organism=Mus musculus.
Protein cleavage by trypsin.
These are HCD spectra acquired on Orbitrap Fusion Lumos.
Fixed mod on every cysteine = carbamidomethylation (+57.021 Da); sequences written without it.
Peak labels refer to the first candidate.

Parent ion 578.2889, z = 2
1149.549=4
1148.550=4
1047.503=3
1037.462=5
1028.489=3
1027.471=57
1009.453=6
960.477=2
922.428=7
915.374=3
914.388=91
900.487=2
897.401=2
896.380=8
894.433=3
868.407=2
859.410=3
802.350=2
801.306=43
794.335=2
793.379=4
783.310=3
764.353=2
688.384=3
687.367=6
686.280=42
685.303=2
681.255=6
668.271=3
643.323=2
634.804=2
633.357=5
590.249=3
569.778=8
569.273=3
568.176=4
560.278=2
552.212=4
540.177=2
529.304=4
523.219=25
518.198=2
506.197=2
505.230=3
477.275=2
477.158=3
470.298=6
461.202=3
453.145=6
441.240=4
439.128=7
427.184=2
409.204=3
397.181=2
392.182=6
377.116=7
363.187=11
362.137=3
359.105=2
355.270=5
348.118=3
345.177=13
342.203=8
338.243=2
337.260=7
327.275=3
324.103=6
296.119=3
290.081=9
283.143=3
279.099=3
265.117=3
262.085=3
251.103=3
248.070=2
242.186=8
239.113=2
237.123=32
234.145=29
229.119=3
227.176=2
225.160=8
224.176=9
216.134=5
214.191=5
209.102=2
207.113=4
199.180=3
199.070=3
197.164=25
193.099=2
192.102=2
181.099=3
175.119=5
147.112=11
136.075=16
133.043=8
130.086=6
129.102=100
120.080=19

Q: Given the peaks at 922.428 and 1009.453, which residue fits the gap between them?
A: A gap of 87.025 fits serine (S), residue mass 87.032.

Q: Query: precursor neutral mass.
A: Mass (neutral) 1154.563 Da, computed as (m/z − 1.00728) × 2.

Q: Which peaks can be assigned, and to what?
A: 147.112: y1, 234.145: y2, 363.187: y3, 523.219: y4, 686.280: y5, 801.306: y6, 914.388: y7, 1027.471: y8, 242.186: b2, 355.270: b3, 470.298: b4, 633.357: b5, 793.379: b6, 922.428: b7, 1009.453: b8, 505.230: b8++, 129.102: y1-H2O, 130.086: y1-NH3, 216.134: y2-H2O, 345.177: y3-H2O, 506.197: y4-NH3, 668.271: y5-H2O, 783.310: y6-H2O, 896.380: y7-H2O, 224.176: b2-H2O, 225.160: b2-NH3, 337.260: b3-H2O, 338.243: b3-NH3, 214.191: a2, 327.275: a3, 894.433: a7, 569.273: prec-H2O++, 569.778: prec-NH3++, 199.180: internal LL-CO, 227.176: internal LL, 229.119: internal LD, 251.103: internal DY-CO, 262.085: internal CE-CO, 279.099: internal DY, 290.081: internal CE, 324.103: internal YC, 342.203: internal LLD, 392.182: internal LDY, 439.128: internal DYC, 453.145: internal YCE, 540.177: internal YCES, 552.212: internal LDYC, 133.043: C(cam) immonium, 136.075: Y immonium

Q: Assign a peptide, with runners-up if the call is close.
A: KLLDYCESK, 99%

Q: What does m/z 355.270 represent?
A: The ion b3 accounts for m/z 355.270: the first 3 residues (KLL), charge 1+.

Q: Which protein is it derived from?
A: Aldo-keto reductase family 1 member C13 (Akr1c13, Q8VC28), residues 201 to 209.

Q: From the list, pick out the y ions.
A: y1, y2, y3, y4, y5, y6, y7 and y8.

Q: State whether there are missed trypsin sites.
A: Missed cleavage count: 1; located after K1.